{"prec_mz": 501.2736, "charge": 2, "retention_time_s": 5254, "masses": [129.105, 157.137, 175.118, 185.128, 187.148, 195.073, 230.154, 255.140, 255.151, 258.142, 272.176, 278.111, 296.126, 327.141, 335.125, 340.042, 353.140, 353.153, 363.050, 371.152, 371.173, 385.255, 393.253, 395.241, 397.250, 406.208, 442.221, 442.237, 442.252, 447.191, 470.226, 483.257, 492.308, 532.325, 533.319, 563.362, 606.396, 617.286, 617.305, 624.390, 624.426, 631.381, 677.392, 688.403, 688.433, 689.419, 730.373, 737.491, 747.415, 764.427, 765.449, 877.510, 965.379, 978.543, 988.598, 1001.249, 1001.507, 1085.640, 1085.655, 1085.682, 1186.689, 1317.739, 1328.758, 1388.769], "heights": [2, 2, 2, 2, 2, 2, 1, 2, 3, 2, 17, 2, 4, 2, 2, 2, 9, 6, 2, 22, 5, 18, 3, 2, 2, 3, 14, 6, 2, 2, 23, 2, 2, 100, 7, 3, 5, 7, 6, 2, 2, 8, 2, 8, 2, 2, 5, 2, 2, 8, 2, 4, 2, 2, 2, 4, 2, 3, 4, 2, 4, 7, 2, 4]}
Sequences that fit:
1. (pyro)-QTTGVFLPR | very high
PTMs: cyclisation to pyroglutamate on the N-terminus; Theoretical neutral mass: 1000.5342 Da; Matched intensity: 60%; Backbone bonds with an ion: 7 of 8; Measured neutral mass: 1000.533 Da; Stretches of unproven order: Q1-T2
Peaks accounted for: {"175.12": "y1 +R", "272.18": "y2 +P", "385.26": "y3 +L", "532.33": "y4 +F", "631.38": "y5 +V", "688.40": "y6 +G", "395.24": "y7 2+ +T", "371.15": "b4", "470.23": "b5 +V", "617.29": "b6 +F", "730.37": "b7 +L", "195.07": "b2-H2O", "296.13": "b3-H2O", "353.14": "b4-H2O", "258.14": "int TGV"}
Likely also present: LAMTPSLALKDTLK, charge 3, m/z 501.29; its peaks: b2 185.13, y9 988.60, y10 1085.66, y12 1317.74, y13 1388.77

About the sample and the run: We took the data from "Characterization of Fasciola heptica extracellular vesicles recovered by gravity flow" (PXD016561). Derived from Fasciola hepatica. Conditions of this sample: material: extracellular vesicles from excretory-secretory products; time: adult stage, 5 h culture; extract: gravity flow dialysis isolation. The protease here was trypsin.